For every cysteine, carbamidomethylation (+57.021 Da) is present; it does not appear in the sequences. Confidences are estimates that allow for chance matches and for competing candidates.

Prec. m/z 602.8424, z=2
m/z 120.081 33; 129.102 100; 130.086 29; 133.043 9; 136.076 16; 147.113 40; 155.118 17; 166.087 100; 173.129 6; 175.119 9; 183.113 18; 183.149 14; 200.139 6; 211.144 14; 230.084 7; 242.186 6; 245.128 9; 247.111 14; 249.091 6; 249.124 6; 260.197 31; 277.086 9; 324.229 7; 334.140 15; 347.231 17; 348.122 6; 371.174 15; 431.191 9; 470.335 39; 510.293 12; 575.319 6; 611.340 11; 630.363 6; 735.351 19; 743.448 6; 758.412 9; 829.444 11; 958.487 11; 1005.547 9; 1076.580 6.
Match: KAFDLCPLLK
Probability correct: 0.99
Mods: only the fixed ones; Formula: C56H93N13O14S; Calculated monoisotopic mass: 1203.6686 Da; Precursor error: +1.4 ppm; Measured neutral mass: 1203.670 Da
Assignments:
120.081,Imm-F
129.102,y1-H2O+
130.086,y1-NH3+
133.043,Imm-C(cam)
147.113,y1+
183.113,b2-NH3+
200.139,b2+
242.186,y2-H2O+
260.197,y2+
324.229,internal-PLL
334.140,internal-AFD
371.174,internal-LCP
470.335,y4+
575.319,b5+
630.363,y5+
735.351,b6+
743.448,y6+
1005.547,y8+
1076.580,y9+

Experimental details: Digestion protease: trypsin. Acquisition details: instrument Q Exactive, fragmentation HCD.